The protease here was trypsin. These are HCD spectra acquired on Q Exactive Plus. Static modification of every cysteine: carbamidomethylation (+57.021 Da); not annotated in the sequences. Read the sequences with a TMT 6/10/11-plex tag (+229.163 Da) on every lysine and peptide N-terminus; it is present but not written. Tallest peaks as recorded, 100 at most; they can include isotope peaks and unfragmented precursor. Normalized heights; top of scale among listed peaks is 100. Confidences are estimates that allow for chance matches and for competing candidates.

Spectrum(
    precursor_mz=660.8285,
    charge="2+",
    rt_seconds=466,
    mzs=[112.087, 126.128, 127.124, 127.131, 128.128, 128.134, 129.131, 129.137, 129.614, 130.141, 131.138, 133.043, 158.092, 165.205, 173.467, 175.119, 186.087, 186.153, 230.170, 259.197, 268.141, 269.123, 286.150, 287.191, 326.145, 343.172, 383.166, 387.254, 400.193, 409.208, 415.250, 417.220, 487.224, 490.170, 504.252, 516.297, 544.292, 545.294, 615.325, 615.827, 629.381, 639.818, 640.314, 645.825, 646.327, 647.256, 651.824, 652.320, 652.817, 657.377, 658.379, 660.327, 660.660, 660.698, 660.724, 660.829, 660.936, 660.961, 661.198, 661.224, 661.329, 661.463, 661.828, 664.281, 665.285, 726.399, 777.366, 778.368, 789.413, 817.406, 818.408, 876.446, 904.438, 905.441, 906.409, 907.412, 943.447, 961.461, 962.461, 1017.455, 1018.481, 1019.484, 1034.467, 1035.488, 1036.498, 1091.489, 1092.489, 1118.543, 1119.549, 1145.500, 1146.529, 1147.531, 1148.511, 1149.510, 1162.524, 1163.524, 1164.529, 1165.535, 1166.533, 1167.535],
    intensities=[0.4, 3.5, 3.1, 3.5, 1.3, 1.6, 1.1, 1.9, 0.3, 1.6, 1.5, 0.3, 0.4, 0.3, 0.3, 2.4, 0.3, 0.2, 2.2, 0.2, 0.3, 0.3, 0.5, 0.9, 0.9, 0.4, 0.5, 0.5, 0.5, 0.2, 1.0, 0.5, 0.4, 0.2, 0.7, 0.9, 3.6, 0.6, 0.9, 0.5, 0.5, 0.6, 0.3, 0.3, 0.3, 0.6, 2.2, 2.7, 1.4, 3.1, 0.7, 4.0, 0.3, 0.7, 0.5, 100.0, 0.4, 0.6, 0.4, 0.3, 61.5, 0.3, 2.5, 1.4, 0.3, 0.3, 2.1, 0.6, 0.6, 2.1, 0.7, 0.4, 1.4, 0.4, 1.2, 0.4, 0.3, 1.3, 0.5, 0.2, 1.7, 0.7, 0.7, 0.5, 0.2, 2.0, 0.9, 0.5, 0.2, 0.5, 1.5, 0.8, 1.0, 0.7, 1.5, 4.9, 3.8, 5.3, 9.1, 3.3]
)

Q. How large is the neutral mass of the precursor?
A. From (m/z − 1.00728) × 2 we get 1319.642 Da.

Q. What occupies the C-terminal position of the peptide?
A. R, that is, arginine.

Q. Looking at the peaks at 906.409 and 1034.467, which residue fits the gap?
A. With a residue mass of 128.059, glutamine (Q) matches the gap of 128.058.

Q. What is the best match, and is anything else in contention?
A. GQEICSGGQR
Confidence: 0.99
Alternatives: none

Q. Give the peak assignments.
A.
mz,ion
660.829,p^2+
544.292,b3
127.131,reporter ion
126.128,reporter ion
127.124,reporter ion
657.377,b4
652.320,p-NH3^2+
175.119,y1
651.824,p-H2O^2+
230.170,intact tag
777.366,y7
817.406,b5
129.137,reporter ion
1018.481,b8
130.141,reporter ion
128.134,reporter ion
1146.529,b9
131.138,reporter ion
664.281,y6
904.438,b6
652.817,p-NH3^2+ isotope
128.128,reporter ion
961.461,b7
906.409,y8
129.131,reporter ion
415.250,b2
287.191,b1
516.297,a3
1147.531,b9 isotope
818.408,b5 isotope
1034.467,y9
504.252,y5
1019.484,b8 isotope
658.379,b4 isotope
778.368,y7 isotope
647.256,y6-NH3
545.294,b3 isotope
789.413,a5
629.381,a4
962.461,b7 isotope
400.193,y4-NH3
286.150,y2-NH3
417.220,y4
1118.543,a9
387.254,a2
905.441,b6 isotope
158.092,y1-NH3
876.446,a6
487.224,y5-NH3
343.172,y3-NH3
907.412,y8 isotope
112.087,imm. R-NH3
133.043,imm. C(cam)
665.285,y6 isotope
186.087,int. GQ
943.447,b7-H2O
1119.549,a9 isotope
259.197,a1

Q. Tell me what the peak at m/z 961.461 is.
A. m/z 961.461 corresponds to b7, i.e. the first 7 residues (GQEICSG), charge 1+.

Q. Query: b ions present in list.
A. b1, b2, b3, b4, b5, b6, b7, b8 and b9.

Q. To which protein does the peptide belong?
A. Probable aspartate--tRNA ligase, cytoplasmic (CTHT_0014660, G0S1S7, Chaetomium thermophilum), residues 516 to 525.

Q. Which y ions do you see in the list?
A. y1, y4, y5, y6, y7, y8 and y9.